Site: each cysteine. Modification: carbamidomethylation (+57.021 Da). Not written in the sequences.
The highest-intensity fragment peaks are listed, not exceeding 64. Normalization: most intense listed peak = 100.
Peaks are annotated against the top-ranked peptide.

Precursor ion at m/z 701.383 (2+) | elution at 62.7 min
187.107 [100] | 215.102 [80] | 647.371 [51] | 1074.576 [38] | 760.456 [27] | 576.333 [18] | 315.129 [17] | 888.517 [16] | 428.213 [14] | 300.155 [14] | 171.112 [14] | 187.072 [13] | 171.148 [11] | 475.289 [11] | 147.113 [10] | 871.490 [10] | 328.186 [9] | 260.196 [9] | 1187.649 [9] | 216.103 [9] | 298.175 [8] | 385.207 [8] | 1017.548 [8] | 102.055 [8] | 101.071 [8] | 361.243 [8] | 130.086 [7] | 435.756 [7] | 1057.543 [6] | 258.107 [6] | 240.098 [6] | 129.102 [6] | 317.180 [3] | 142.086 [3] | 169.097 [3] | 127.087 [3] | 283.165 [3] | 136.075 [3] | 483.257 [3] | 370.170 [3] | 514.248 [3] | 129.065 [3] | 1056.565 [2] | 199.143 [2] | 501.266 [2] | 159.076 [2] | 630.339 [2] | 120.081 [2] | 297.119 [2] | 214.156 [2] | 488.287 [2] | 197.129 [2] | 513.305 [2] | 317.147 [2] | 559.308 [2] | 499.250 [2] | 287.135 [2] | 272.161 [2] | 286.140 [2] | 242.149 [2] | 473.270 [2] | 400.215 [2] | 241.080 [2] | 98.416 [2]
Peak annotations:
immonium Q: 101.07
immonium E: 102.06
y1-H2O: 129.10
y1-NH3: 130.09
y1: 147.11
int. GE-CO: 159.08
int. LG: 171.11
int. GE: 187.07
a2: 187.11
int. QI-CO: 214.16
b2: 215.10
int. EQ-H2O: 240.10
int. QI: 242.15
int. EQ: 258.11
y2: 260.20
int. ATN: 287.14
int. GEQ-H2O: 297.12
int. LGE: 300.16
int. GEQ: 315.13
int. TNT: 317.15
b3: 328.19
y3: 361.24
b4: 385.21
int. IATN: 400.22
int. LGEQ: 428.21
y8-H2O++: 435.76
y4: 475.29
b5: 514.25
y5-NH3: 559.31
y5: 576.33
y6-NH3: 630.34
y6: 647.37
y7: 760.46
y8-NH3: 871.49
y8: 888.52
y9: 1017.55
y10-H2O: 1056.57
y10-NH3: 1057.54
y10: 1074.58
y11: 1187.65
Ranked matches:
#1 DVLGEQIATNTLK	confident
Modifications: none
Chemical formula: C60H104N16O22
Calculated monoisotopic mass: 1400.7511 Da
Intensity explained: 88%
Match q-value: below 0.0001
Species: Phaeocystis antarctica
Precursor neutral mass: 1400.751 Da
Residues whose order the peaks leave open: D1-V2

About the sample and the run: Sample origin: Phaeocystis antarctica. For digestion, trypsin was used. The mass spectrometer was Q Exactive.